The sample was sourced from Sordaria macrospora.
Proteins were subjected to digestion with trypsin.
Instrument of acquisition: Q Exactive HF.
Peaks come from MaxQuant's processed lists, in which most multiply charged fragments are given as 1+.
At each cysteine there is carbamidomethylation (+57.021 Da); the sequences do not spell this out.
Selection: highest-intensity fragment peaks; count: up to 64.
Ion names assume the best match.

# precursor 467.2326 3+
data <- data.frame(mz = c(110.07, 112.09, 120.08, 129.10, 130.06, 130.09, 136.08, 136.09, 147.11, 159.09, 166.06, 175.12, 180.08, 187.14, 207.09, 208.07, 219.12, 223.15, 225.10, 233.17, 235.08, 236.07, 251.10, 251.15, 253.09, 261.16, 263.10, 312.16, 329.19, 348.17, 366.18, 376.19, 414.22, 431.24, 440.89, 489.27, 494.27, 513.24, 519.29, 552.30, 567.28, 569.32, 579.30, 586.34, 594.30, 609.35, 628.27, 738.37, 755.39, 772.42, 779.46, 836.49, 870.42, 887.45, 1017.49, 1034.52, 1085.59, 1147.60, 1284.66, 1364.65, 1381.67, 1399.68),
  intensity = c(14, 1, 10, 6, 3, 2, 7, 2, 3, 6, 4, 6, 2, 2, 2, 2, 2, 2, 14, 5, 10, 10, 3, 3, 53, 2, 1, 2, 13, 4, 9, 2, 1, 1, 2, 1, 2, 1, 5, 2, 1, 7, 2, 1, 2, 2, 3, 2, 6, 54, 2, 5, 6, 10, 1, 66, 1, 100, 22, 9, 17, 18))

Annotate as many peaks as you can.
H immonium (110.07), R-NH3 immonium (112.09), F immonium (120.08), W immonium (159.09), y(1)+ (175.12), internal-HL-CO (223.15), a(2)+ (225.10), internal-LF-CO (233.17), b(2)-H2O+ (235.08), internal-HL (251.15), b(2)+ (253.09), internal-LF (261.16), internal-FD (263.10), y(3)-NH3+ (312.16), y(3)+ (329.19), b(3)-H2O+ (348.17), b(3)+ (366.18), internal-LFD (376.19), b(4)+ (513.24), y(5)-NH3+ (569.32), y(5)+ (586.34), b(5)+ (628.27), y(6)-NH3+ (755.39), y(6)+ (772.42), y(7)-NH3+ (870.42), y(7)+ (887.45), y(8)-NH3+ (1017.49), y(8)+ (1034.52), y(9)+ (1147.60), y(10)+ (1284.66), precursor+ (1399.68)

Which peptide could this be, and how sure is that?
DHLFDWTRPGR 99%

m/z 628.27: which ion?
What appears at m/z 628.27 is b(5)+, namely the first 5 residues (DHLFD), charge 1+.

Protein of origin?
Linoleate diol synthase (SMACR_09193, A0A8S9A3N1), residues 696 to 706.